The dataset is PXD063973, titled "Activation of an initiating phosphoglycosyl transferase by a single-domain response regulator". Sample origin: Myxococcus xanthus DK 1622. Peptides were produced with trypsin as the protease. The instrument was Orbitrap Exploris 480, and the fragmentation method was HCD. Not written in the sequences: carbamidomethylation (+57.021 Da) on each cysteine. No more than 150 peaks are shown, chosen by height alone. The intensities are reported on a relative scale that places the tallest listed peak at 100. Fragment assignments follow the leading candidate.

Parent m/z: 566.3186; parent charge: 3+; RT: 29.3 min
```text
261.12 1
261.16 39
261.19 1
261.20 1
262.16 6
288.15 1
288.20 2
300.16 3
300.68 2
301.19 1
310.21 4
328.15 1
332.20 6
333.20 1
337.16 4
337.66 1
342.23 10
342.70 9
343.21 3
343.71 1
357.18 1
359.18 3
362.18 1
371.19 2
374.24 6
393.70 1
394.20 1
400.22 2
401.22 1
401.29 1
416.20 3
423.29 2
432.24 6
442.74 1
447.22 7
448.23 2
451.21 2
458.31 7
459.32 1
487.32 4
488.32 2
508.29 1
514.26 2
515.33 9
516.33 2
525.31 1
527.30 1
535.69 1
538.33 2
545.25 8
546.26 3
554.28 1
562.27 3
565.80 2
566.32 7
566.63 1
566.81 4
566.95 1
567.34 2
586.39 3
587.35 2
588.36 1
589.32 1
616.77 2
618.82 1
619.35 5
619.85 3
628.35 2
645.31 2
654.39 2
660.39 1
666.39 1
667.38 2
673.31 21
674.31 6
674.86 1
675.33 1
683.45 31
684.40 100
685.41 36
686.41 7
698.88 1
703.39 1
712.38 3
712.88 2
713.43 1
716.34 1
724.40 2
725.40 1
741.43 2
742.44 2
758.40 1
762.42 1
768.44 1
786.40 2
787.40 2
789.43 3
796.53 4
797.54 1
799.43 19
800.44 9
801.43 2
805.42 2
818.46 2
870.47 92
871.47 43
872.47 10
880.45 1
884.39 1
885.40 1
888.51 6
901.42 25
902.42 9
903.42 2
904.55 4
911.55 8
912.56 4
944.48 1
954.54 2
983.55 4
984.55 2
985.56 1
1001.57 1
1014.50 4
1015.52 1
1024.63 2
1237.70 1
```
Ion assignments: 261.16 (y3 +GGK); 374.24 (y4 +I); 487.32 (y5 +I); 586.39 (y6 +V); 683.45 (y7 +P); 342.23 (y7 2+); 796.53 (y8 +I); 911.55 (y9 +D); 1024.63 (y10 +I); 288.15 (b2 +RM); 359.18 (b3 +A); 416.20 (b4 +G); 545.25 (b5 +E); 673.31 (b6 +Q); 337.16 (b6 2+); 786.40 (b7 +I); 393.70 (b7 2+); 901.42 (b8 +D); 451.21 (b8 2+); 1014.50 (b9 +I); 762.42 (y15-NH3 2+); 328.15 (b6-H2O 2+); 884.39 (b8-NH3); 645.31 (a6); 758.40 (a7); 310.21 (internal IPV); 423.29 (internal IPVI); 262.16 (y3 13C); 337.66 (b6 2+ 13C); 394.20 (b7 2+ 13C); 488.32 (y5 13C); 546.26 (b5 13C); 674.31 (b6 13C); 787.40 (b7 13C); 797.54 (y8 13C); 885.40 (b8-NH3 13C); 902.42 (b8 13C); 903.42 (b8 13C2); 912.56 (y9 13C)
Top candidate: RMAGEQIDIPVIIGGK, secure
Mods: none | Theoretical neutral mass: 1695.9342 Da | Precursor mass error: -0.1 ppm | Intensity explained: 32% | Protein match: L-glutamate gamma-semialdehyde dehydrogenase (pruA, Q1CZZ5) | Species: Myxococcus xanthus